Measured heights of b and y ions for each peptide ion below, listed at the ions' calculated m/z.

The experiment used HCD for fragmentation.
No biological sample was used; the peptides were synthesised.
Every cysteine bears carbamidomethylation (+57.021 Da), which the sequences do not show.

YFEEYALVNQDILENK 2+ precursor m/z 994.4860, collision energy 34
147.113 45 y_1+
261.156 46 y_2+
311.139 75 b_2+
390.198 27 y_3+
440.182 39 b_3+
503.282 71 y_4+
569.224 40 b_4+
616.366 30 y_5+
731.393 16 y_6+
803.325 14 b_6+
859.452 15 y_7+
973.495 100 y_8+
1072.563 63 y_9+
1185.647 58 y_10+
1256.684 45 y_11+
1372.606 14 b_11+
1419.748 26 y_12+
1548.790 13 y_13+

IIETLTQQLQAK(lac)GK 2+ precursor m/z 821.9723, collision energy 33
147.113 36 y_1+
204.134 51 y_2+
227.175 77 b_2+
356.218 16 b_3+
404.250 43 y_3+
457.266 30 b_4+
475.287 50 y_4+
603.346 33 y_5+
716.430 43 y_6+
844.489 42 y_7+
972.547 31 y_8+
1073.595 100 y_9+
1186.679 33 y_10+
1287.727 30 y_11+
1416.769 38 y_12+

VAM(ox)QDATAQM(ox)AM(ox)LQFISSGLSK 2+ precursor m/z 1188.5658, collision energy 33
147.113 12 y_1+
171.113 15 b_2+
234.145 37 y_2+
318.148 20 b_3+
347.229 11 y_3+
404.250 25 y_4+
446.207 7 b_4+
491.282 32 y_5+
561.234 16 b_5+
578.314 100 y_6+
632.271 8 b_6+
691.398 40 y_7+
838.467 53 y_8+
966.525 24 y_9+
1079.609 21 y_10+
1150.487 5 b_11+
1226.645 7 y_11+
1297.682 20 y_12+
1444.717 15 y_13+
1572.776 9 y_14+
1643.813 8 y_15+
1815.898 7 y_17+

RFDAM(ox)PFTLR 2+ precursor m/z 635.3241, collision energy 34
175.119 100 y_1+
288.203 30 y_2+
304.177 5 b_2+
319.142 6 b_5++
419.204 81 b_3+
490.241 11 b_4+
491.726 3 b_8++
633.372 23 y_5+
637.276 21 b_5+
851.444 15 y_7+
881.397 8 b_7+
966.471 9 y_8+
982.445 6 b_8+
1095.529 7 b_9+
1113.540 3 y_9+

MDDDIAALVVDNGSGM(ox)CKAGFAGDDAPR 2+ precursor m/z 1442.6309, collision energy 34
175.119 39 y_1+
247.075 41 b_2+
272.172 70 y_2+
343.209 100 y_3+
458.236 57 y_4+
573.263 8 y_5+
630.284 59 y_6+
701.321 56 y_7+
848.390 15 y_8+
905.411 77 y_9+
976.448 41 y_10+
1148.028 4 y_23++
1620.688 10 b_16+
1908.814 9 b_18+

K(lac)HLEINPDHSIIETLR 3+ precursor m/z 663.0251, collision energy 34
175.119 36 y_1+
288.203 7 y_2+
338.182 100 b_2+
389.251 11 y_3+
451.266 24 b_3+
484.780 19 y_8++
518.293 15 y_4+
542.293 3 y_9++
578.791 14 b_9++
580.309 22 b_4+
590.820 20 y_10++
622.307 14 b_10++
631.377 35 y_5+
647.841 10 y_11++
678.849 3 b_11++
693.393 16 b_5+
704.383 7 y_12++
744.461 39 y_6+
768.904 5 y_13++
807.436 28 b_6+
825.446 20 y_14++
831.493 77 y_7+
968.552 30 y_8+
1019.516 27 b_8+
1083.579 6 y_9+
1180.632 30 y_10+
1294.675 6 y_11+

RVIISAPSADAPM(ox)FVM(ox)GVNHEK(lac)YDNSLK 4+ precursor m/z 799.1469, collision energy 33
147.113 11 y_1+
256.177 1 b_2+
260.197 5 y_2+
285.192 1 b_5++
320.711 2 b_6++
347.229 6 y_3+
369.237 2 b_7++
369.261 6 b_3+
412.753 2 b_8++
448.272 1 b_9++
461.272 14 y_4+
482.345 15 b_4+
505.785 2 b_10++
541.304 3 b_11++
569.377 15 b_5+
576.299 6 y_5+
603.293 4 y_9++
640.414 100 b_6+
660.315 3 y_10++
704.996 30 y_17+++
728.675 2 y_18+++
738.360 7 y_12++
739.362 10 y_6+
811.878 10 y_13++
824.499 10 b_8+
861.412 7 y_14++
895.536 7 b_9+
934.946 22 y_15++
939.478 11 y_7+
1008.464 8 y_16++
1010.563 85 b_10+
1016.492 7 b_27+++
1056.990 22 y_17++
1068.521 9 y_8+
1081.600 51 b_11+
1092.509 3 y_18++
1150.022 1 y_19++
1205.580 8 y_9+
1277.583 1 y_22++
1319.623 10 y_10+
1475.713 7 y_12+
1622.748 4 y_13+
1721.816 1 y_14+

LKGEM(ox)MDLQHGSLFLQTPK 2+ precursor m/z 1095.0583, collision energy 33
147.113 15 y_1+
242.186 13 b_2+
244.166 100 y_2+
345.213 48 y_3+
586.356 21 y_5+
728.850 12 b_13++
733.424 13 y_6+
821.353 14 b_7+
934.437 14 b_8+
990.562 36 y_9+
1127.621 34 y_10+
1368.763 14 y_12+